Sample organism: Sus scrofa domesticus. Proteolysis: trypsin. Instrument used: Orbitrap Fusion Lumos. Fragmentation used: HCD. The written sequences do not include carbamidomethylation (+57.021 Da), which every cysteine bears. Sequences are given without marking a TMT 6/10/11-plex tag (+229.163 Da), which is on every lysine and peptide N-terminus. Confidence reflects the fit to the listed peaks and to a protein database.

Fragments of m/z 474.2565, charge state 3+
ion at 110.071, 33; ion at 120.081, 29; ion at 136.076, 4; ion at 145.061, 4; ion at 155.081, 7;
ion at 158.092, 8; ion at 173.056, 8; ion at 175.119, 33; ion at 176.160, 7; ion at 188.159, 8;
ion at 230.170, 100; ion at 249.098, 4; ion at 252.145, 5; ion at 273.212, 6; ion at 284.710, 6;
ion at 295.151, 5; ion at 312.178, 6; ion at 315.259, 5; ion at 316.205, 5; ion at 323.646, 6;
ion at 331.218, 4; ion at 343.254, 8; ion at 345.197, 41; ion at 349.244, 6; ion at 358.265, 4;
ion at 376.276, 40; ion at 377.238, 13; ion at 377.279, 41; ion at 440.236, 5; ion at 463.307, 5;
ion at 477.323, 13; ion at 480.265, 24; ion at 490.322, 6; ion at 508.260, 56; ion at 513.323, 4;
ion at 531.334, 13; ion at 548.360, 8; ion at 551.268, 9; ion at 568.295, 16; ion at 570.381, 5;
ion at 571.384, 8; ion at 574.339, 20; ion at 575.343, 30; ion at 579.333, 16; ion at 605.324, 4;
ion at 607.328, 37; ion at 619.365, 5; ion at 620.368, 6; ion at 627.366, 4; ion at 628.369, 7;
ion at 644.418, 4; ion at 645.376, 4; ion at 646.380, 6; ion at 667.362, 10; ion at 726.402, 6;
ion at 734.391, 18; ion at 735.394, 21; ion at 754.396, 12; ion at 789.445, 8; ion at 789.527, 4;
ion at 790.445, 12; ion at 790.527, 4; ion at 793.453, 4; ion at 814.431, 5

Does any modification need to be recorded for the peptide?
Modifications to report: none.

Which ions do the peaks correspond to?
- y(1) +R, 175.119
- y(2) +H, 312.178
- y(3) +Q, 440.236
- y(4) +Q, 568.295
- y(5) +V, 667.362
- y(6) +F, 814.431
- b(1) +D, 345.197
- b(2) +Y, 508.260
- b(3) +V, 607.328
- b(4) +F, 754.396
- y(1)-NH3, 158.092
- y(2)-NH3, 295.151
- y(4)-NH3, 551.268
- a(2), 480.265
- a(3), 579.333
- a(4), 726.402
- immonium H, 110.071
- immonium F, 120.081
- immonium Y, 136.076
- intact tag, 230.170

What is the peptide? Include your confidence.
DYVFVQQHR
Estimated confidence: almost certain
Other candidates: none

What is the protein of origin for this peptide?
Phosphatidylcholine transfer protein (A0A8D1I639), residues 114 to 122; the same sequence is also encoded elsewhere (other genes: 2).